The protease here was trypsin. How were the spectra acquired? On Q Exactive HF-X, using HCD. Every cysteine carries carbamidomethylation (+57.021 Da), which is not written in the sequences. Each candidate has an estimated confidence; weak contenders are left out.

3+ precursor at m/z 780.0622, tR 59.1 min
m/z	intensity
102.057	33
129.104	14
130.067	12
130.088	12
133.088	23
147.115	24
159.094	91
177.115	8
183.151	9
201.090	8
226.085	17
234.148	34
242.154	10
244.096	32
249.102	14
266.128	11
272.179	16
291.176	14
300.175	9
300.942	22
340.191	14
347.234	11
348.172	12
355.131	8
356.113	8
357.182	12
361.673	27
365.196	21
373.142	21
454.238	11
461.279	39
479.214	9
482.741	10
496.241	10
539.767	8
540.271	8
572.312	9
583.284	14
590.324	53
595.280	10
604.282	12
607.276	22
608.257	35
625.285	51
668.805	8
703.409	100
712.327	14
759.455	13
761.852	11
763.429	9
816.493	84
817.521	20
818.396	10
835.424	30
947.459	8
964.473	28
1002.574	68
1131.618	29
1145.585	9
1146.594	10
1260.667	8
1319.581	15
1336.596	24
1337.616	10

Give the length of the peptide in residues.
Length: 19 residues.

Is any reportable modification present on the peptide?
No.

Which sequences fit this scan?
QHVMEPLENEEWLLENLSK
Assignment confidence: near certain, 99%

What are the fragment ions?
703.41: y6
159.09: immonium W
816.49: y7
1002.57: y8
590.32: y5
625.29: b5
461.28: y4
608.26: b5-NH3
234.15: y2
102.06: immonium E
244.10: int EN
835.42: b7
1131.62: y9
964.47: b8
361.67: b6++
147.12: y1
1336.60: b11
607.28: b5-H2O
373.14: int ENE
365.20: b3
226.09: int EN-H2O
272.18: int WL-CO
1319.58: b11-NH3
340.19: int EPL
712.33: int PLENEE
583.28: int PLENE
249.10: b2-NH3
129.10: y1-H2O
604.28: b10++
357.18: int LEN
130.09: y1-NH3
348.17: b3-NH3
347.23: y3
266.13: b2
454.24: int PLEN
761.85: b12++
818.40: b7-NH3
482.74: b8++
496.24: b4
595.28: b10-H2O++
300.18: int WL
479.21: b4-NH3
572.31: y5-H2O
355.13: int ENE-H2O
1260.67: y10
668.81: b11++

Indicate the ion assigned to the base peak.
The peak at m/z 703.409 belongs to y6, i.e. the last 6 residues (LENLSK), charge 1+.